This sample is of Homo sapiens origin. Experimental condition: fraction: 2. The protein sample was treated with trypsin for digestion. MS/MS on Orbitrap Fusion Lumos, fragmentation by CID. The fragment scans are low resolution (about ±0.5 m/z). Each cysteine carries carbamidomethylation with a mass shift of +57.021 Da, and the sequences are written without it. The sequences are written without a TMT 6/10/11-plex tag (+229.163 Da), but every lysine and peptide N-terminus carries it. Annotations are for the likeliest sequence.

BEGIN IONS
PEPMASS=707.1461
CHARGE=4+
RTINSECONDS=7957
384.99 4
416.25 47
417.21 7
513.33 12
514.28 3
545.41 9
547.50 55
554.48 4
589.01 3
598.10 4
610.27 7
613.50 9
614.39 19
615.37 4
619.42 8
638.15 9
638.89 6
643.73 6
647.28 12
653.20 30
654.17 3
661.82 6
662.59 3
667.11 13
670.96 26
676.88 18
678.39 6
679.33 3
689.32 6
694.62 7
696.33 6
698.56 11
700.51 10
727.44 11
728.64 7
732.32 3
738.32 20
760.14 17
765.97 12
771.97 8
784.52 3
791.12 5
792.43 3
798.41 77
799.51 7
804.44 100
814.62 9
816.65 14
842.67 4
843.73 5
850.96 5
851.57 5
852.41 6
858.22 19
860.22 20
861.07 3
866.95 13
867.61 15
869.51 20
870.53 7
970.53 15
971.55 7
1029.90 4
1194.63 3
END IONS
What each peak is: 614.39: y6+; 727.44: y7+ +L; 798.41: y8+ +A; 869.51: y9+ +A; 970.53: y10+ +T; 1194.63: y12+ +SH; 866.95: y17++; 804.44: y23+++; 416.25: b2+ +AD; 547.50: b8++; 667.11: b11++ +PAA; 760.14: b12++ +W; 816.65: b13++ +L; 860.22: b14++ +S; 619.42: b15+++ +H; 653.20: b16+++ +T; 676.88: b17+++ +A; 700.51: b18+++ +A; 814.62: b22+++; 858.22: y17-H2O++; 513.33: y5+ or b3+; 738.32: b19+++ or y14-H2O++; 771.97: y22+++ or b20+++; 417.21: b2+ M+1; 615.37: y6+ M+1; 728.64: y7+ M+1; 799.51: y8+ M+1; 870.53: y9+ M+1; 971.55: y10+ M+1
Best match: ADPVRPIDPAAWLSHTAALTGALPR
Chance of being right: 0.99
Lower-ranked matches: none found
Modifications: only the fixed ones
Chemical formula: C125[13C]4H206N35[15N]O35
Monoisotopic mass: 2824.5551 Da
Precursor error: +0.1 ppm
Intensity explained: 72%
Bond coverage: 12 of 24
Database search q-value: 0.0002
Protein: Segment polarity protein dishevelled homolog DVL-1 (DVL1, O14640)
Location: 352-376
Protein's organism: Homo sapiens
Neutral mass: 2824.555 Da
Residues whose order the peaks leave open: A1-D2, P3-D8, P9-A11, T20-A22, L23-R25